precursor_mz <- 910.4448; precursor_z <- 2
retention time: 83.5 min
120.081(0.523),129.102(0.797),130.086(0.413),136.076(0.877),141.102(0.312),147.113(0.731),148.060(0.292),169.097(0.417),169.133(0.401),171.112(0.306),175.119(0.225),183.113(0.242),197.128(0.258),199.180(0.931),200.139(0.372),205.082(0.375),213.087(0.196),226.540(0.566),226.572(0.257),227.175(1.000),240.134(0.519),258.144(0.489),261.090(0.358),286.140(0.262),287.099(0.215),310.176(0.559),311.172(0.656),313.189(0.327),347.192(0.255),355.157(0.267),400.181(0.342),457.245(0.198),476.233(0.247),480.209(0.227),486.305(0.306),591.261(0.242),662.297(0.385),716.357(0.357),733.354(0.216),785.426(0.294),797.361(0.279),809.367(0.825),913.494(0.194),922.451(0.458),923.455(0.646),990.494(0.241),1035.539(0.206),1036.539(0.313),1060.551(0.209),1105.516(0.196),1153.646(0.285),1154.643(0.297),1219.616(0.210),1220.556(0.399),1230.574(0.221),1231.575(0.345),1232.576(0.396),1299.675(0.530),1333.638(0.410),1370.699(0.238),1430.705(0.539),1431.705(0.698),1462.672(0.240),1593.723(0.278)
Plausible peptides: {"LLMELDDKEFEFYK": 0.99}
Modified residues: none
Molecular formula: C85H126N16O26S
Monoisotopic mass: 1818.8750 Da
Precursor mass error: +0.0 ppm
Bonds covered: 10 of 13
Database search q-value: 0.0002
From protein: Rubrerythrin (Ferpe_0488, H9UAT3)
Protein positions: 73-86
Observed mass: 1818.875 Da
Order not fixed by the main ion series: K8-E9, F10-E11
Explained peaks: 227.175 b2; 199.180 a2; 136.076 Y immonium; 129.102 y1-H2O; 147.113 y1; 310.176 y2; 120.081 F immonium; 130.086 y1-NH3; 1333.638 y10; 1220.556 y9; 797.361 y12++; 1593.723 y12; 990.494 y7; 1462.672 y11; 733.354 y5; 457.245 y3; 1105.516 y8

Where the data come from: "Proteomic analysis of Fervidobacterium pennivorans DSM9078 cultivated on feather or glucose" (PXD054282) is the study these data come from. organism=Fervidobacterium pennivorans DSM 9078. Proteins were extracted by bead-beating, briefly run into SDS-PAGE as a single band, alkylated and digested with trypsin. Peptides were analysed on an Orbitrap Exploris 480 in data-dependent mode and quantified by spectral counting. Sample conditions: strain: DSM 9078; genome: CP003260. Proteins were subjected to digestion with trypsin. Acquisition was done on Orbitrap Exploris 480.